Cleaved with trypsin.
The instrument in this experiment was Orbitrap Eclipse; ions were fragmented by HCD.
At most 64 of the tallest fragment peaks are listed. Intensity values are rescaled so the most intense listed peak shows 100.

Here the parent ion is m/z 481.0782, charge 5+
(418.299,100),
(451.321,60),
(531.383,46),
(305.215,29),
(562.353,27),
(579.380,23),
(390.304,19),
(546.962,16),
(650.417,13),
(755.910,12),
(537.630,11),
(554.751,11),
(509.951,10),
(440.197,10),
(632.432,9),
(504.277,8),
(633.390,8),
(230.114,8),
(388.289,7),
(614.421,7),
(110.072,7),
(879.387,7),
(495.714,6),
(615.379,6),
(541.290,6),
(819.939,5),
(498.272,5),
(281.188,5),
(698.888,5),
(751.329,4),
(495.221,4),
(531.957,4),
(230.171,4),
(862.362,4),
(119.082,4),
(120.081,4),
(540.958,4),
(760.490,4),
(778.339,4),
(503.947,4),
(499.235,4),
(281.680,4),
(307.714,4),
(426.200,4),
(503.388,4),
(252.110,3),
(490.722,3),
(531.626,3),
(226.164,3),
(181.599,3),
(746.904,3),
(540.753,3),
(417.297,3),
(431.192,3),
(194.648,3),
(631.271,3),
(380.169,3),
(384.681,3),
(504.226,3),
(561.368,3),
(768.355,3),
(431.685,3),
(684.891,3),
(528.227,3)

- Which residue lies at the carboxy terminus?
  K = lysine.

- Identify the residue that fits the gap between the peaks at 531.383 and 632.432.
  The residue mass of threonine (T) is 101.048, which matches the gap of 101.049.

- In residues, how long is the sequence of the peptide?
  15 residues long.

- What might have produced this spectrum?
  1) (tmtpro)-LITQTFNHHNQLAQK(tmtpro) (confident, 99%)

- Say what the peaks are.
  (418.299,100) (b1),
(451.321,60) (y1),
(531.383,46) (b2),
(305.215,29) (cleaved tag),
(562.353,27) (y2-NH3),
(579.380,23) (y2),
(390.304,19) (a1),
(546.962,16) (b11^3+),
(650.417,13) (y3),
(755.910,12) (b10^2+),
(537.630,11) (?),
(554.751,11) (?),
(509.951,10) (?),
(440.197,10) (?),
(632.432,9) (b3),
(504.277,8) (b10^3+),
(633.390,8) (y3-NH3),
(230.114,8) (internal TQ),
(388.289,7) (?),
(614.421,7) (b3-H2O),
(110.072,7) (immonium H),
(879.387,7) (?),
(495.714,6) (?),
(615.379,6) (?),
(541.290,6) (?),
(819.939,5) (b11^2+),
(498.272,5) (?),
(281.188,5) (?),
(698.888,5) (b9^2+),
(751.329,4) (?),
(495.221,4) (?),
(531.957,4) (?),
(230.171,4) (?),
(862.362,4) (?),
(119.082,4) (?),
(120.081,4) (immonium F),
(540.958,4) (?),
(760.490,4) (b4),
(778.339,4) (?),
(503.947,4) (?),
(499.235,4) (?),
(281.680,4) (y2-NH3^2+),
(307.714,4) (?),
(426.200,4) (?),
(503.388,4) (a2),
(252.110,3) (internal NH),
(490.722,3) (?),
(531.626,3) (?),
(226.164,3) (y1^2+),
(181.599,3) (?),
(746.904,3) (b10-H2O^2+),
(540.753,3) (?),
(417.297,3) (?),
(431.192,3) (?),
(194.648,3) (?),
(631.271,3) (?),
(380.169,3) (internal HNQ),
(384.681,3) (?),
(504.226,3) (?),
(561.368,3) (y2-H2O),
(768.355,3) (?),
(431.685,3) (?),
(684.891,3) (?),
(528.227,3) (?)

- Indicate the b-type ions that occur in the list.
  b1, b2, b3, b4, b9, b10 and b11.

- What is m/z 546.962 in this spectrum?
  The signal at m/z 546.962 corresponds to b11^3+, namely the first 11 residues (LITQTFNHHNQ), charge 3+.

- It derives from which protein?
  Nuclear migration protein nudC (Nudc, O35685), residues 54 to 68.

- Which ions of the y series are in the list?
  y1, y2 and y3.